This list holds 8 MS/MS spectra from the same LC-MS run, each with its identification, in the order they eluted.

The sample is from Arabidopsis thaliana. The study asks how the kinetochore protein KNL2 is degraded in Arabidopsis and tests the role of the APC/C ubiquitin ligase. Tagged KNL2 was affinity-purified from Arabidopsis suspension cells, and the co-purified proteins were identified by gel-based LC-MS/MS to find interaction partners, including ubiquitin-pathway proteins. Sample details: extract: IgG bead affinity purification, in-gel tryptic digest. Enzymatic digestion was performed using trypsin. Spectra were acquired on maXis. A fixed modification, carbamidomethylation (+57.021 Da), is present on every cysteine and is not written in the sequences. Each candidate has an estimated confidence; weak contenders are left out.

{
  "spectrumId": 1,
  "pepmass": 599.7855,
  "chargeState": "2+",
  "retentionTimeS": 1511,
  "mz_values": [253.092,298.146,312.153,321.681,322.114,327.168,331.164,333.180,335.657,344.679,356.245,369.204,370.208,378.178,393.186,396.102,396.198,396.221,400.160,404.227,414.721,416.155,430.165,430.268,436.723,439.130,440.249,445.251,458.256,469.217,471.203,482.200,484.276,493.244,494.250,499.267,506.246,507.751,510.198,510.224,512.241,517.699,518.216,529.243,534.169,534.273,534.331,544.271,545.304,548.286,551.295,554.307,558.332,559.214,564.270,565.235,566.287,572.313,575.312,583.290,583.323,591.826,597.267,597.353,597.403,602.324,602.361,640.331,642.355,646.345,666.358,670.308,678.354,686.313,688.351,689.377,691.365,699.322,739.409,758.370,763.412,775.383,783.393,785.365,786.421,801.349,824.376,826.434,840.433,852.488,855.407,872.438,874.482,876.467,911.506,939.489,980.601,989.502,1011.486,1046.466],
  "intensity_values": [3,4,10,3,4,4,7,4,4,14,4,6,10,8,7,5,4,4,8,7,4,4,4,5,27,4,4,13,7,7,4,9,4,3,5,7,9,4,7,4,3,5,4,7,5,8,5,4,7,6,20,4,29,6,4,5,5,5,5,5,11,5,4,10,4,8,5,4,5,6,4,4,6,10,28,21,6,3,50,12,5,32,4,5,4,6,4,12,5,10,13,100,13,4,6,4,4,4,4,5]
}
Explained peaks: y4 445.25 | a5 482.20 | b5 510.20 | y5 558.33 | y10++ 564.27 | y6 689.38 | y7 826.43
Proposed peptide: ADADHMLGNVR [high]
Chemical formula: C48H79N17O17S | Precursor error: +0.3 ppm | Explained intensity: 11%

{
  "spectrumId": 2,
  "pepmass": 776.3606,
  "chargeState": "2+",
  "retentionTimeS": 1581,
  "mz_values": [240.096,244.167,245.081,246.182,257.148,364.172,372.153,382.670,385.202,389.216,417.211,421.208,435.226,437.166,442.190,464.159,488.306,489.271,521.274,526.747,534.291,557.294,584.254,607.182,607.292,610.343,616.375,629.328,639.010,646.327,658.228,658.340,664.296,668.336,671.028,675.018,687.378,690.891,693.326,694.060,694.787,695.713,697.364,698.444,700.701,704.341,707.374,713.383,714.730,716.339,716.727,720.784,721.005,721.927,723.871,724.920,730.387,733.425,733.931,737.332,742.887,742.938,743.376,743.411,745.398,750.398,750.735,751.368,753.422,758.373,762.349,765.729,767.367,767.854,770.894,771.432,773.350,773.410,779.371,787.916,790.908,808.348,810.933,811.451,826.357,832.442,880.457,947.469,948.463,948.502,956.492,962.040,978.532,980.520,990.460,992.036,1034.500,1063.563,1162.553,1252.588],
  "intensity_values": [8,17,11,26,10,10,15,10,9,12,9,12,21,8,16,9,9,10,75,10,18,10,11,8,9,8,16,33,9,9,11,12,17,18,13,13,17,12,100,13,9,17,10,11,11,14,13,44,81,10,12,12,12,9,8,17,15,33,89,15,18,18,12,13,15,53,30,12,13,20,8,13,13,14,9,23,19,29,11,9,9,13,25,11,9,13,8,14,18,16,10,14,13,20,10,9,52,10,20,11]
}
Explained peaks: b4-H2O 372.15 | y4 488.31 | y6 616.38 | y7-H2O 713.38 | prec-H2O++ 767.37 | prec-NH3++ 767.85 | y8 832.44 | y9 947.47 | y10 1034.50 | y11 1162.55
Proposed peptide: TSNSQSDTDGADIIK [high]
Chemical formula: C61H102N18O29 | Precursor error: +0.4 ppm | Explained intensity: 12%

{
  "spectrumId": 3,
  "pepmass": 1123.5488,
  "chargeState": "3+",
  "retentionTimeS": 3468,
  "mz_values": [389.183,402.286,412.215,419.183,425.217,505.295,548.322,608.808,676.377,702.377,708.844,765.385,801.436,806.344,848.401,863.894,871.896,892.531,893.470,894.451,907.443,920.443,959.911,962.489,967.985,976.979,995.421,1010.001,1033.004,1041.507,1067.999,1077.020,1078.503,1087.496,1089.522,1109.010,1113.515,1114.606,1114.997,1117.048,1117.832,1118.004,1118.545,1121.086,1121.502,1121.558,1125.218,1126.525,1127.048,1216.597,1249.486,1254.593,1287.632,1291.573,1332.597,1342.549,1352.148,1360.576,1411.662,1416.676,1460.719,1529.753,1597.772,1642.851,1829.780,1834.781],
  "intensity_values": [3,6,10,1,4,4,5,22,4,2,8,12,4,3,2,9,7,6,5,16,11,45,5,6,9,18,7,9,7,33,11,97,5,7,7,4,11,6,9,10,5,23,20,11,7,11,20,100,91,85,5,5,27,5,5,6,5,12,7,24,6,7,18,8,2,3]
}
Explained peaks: internal-QM(+15.99)I 389.18 | y4 548.32 | y10++ 608.81 | y5 676.38 | y12++ 708.84 | y13++ 765.39 | b15++ 863.89 | b16++ 920.44 | b17-H2O++ 967.99 | b17++ 976.98 | b18-NH3++ 1033.00 | b18++ 1041.51 | b19++ 1077.02 | b20-NH3++ 1117.05 | y10 1216.60 | y11 1287.63 | b11-H2O 1291.57 | y12 1416.68 | y13 1529.75 | b28++ 1597.77 | y14 1642.85
Proposed peptide: NLGYQNQPEHQAFAQLLEAPQEDAQM(+15.99)IIR [high]
Chemical formula: C146H226N42O48S | Precursor error: -0.3 ppm | Explained intensity: 47%

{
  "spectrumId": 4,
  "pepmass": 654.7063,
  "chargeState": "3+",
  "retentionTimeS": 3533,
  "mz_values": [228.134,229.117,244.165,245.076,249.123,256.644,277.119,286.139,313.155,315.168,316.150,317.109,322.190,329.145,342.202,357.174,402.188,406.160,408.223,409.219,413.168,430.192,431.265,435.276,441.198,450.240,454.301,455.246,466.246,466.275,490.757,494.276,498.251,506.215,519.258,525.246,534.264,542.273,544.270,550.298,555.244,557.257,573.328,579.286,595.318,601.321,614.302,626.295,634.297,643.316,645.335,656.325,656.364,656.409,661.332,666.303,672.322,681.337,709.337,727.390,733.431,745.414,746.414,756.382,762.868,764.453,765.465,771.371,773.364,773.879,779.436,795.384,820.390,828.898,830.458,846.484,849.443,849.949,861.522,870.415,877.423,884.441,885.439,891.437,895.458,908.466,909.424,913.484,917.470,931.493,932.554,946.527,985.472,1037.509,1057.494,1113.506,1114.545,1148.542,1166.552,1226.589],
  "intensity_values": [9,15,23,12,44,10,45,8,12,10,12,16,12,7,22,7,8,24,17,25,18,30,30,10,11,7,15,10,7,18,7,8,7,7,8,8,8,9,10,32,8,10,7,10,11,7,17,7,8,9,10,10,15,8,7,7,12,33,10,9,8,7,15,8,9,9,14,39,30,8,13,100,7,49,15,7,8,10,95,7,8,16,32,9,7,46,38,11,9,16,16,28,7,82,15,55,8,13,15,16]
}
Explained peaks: b2 229.12 | y2 244.17 | b3 342.20 | y8++ 431.27 | y4 454.30 | b7 727.39 | y7 764.45 | y8 861.52 | b9-H2O 913.48 | b9 931.49 | y9 932.55
Proposed peptide: VELVGTQFGVAPPNVPLPK [very high]
Chemical formula: C92H148N22O25 | Precursor error: -0.8 ppm | Explained intensity: 15%

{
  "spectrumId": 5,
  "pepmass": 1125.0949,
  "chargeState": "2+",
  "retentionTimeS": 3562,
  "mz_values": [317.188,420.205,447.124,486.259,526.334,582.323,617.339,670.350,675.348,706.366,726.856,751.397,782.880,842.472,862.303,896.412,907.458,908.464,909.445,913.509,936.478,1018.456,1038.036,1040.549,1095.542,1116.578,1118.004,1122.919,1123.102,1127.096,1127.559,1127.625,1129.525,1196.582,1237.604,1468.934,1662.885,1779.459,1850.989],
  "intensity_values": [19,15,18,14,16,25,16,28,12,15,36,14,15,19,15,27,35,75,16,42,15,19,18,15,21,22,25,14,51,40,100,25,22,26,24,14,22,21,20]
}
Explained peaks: b5 486.26 | y5 617.34 | y8 908.46 | b10 913.51 | prec-NH3++ 1116.58 | y11 1237.60 | y16 1662.89 | y18 1850.99
Proposed peptide: VAVESTGGLVVLSESFGHSVFK [high]
Chemical formula: C102H161N25O32 | Precursor error: +0.6 ppm | Explained intensity: 24%

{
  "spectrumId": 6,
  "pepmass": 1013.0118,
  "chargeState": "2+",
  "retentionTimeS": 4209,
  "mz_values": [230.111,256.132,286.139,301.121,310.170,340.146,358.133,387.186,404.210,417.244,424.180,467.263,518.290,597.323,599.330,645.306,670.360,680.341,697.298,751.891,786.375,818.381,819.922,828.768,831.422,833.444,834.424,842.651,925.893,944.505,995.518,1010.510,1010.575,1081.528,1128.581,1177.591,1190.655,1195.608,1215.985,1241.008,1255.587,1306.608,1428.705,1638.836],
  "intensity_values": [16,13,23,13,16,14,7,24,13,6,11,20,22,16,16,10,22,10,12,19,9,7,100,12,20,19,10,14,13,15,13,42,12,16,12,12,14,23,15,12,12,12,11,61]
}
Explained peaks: b3 286.14 | b4 387.19 | y3 404.21 | b6 597.32 | y14++ 819.92 | b8 831.42 | b9 944.51 | y12 1428.71 | y14 1638.84
Proposed peptide: DAVTPLAYLSYADQLEQK [high]
Chemical formula: C91H141N21O31 | Precursor error: -0.6 ppm | Explained intensity: 36%

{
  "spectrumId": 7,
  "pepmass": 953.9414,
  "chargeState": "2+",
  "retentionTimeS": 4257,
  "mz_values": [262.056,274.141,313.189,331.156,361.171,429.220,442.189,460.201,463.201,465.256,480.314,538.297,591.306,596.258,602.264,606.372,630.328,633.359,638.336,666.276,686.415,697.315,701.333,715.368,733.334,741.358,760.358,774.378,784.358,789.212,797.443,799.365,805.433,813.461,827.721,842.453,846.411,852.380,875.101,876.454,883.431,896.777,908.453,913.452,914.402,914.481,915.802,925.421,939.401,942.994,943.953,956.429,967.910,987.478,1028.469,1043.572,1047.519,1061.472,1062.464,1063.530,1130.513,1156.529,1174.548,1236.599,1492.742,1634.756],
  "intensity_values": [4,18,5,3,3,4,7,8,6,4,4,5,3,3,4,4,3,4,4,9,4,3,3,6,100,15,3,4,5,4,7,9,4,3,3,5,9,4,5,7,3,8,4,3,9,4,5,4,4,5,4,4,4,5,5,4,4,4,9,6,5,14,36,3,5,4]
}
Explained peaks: y3 274.14 | y4 361.17 | internal-PSSTS 460.20 | internal-PEEYF 666.28 | y8 733.33 | y9 846.41 | b7 914.40 | b8 1061.47 | y11 1156.53 | b9 1174.55
Proposed peptide: FFTPEEYFIPSSTSPGT [high]
Chemical formula: C90H123N17O29 | Precursor error: +0.5 ppm | Explained intensity: 44%

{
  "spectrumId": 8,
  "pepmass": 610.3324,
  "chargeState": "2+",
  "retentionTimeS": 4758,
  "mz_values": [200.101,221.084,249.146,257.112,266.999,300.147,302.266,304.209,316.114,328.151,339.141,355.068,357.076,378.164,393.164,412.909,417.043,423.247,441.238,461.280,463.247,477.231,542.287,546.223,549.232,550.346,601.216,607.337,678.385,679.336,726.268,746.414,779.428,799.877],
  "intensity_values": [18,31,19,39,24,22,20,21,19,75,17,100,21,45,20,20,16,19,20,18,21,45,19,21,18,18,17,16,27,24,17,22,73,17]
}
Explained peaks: b2 257.11 | b3 328.15 | internal-TEF 378.16 | b4 441.24 | b5 542.29 | y6 678.39 | y7 779.43
Proposed peptide: (+42.01)-VDAITEFVVGK [high]
Chemical formula: C56H90N12O18 | Precursor error: +0.5 ppm | Explained intensity: 32%